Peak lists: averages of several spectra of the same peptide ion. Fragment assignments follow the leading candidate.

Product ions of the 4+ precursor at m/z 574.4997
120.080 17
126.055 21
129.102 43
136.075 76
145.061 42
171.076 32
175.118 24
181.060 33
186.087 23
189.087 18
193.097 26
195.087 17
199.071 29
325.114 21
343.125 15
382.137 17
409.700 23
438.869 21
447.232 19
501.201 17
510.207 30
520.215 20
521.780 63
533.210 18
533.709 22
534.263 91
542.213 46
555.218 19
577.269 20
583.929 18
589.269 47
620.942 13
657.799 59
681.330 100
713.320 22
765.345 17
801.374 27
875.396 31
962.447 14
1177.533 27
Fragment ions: 175.12 [y1 +R], 447.23 [y4 +SQG], 534.26 [y5 +S], 681.33 [y6 +F], 409.70 [y7++ +H], 962.45 [y9 +SG], 1177.53 [y12 +GSA], 589.27 [y12++], 657.80 [y13++ +H], 438.87 [y13+++], 765.35 [y15++ +SQ], 583.93 [y17+++ +GY], 801.37 [y7-NH3], 713.32 [y14-NH3++], 199.07 [b2-H2O], 343.13 [b4-H2O], 189.09 [a2], 145.06 [internal SG], 186.09 [internal GQ], 195.09 [internal HG], 120.08 [Imm-F], 136.08 [Imm-Y]
Top hit: ESGSGQGYSQHGSASGHFSSQGR
Match probability: 0.99
Elemental formula: C92H135N33O37
Share of listed intensity explained: 60%
From protein: Hornerin (HRNR, Q86YZ3)
Residues: 821-843
Species: Homo sapiens
Order not fixed by the main ion series: E1-Q6, G7-Y8, S9-Q10, G12-A14, S15-G16, S20-G22

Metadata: Organism: Homo sapiens. The method of fragmentation was HCD.